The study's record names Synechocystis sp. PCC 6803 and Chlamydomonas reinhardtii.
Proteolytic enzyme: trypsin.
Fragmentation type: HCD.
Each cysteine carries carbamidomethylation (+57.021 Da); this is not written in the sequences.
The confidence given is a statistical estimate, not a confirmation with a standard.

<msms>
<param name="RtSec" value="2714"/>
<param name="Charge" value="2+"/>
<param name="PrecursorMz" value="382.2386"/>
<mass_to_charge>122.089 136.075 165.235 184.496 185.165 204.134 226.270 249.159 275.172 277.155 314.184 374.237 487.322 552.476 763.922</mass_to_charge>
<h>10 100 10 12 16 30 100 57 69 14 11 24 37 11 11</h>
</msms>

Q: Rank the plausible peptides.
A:
  YILVAGK, 0.99

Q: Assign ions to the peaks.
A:
* 204.134 = y2
* 275.172 = y3
* 374.237 = y4
* 487.322 = y5
* 277.155 = b2
* 249.159 = a2
* 136.075 = immonium Y

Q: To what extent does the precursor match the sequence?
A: theoretical_mz=382.2393; error=-1.7 ppm.

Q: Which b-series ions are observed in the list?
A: b2.

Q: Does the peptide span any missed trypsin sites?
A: No site was missed.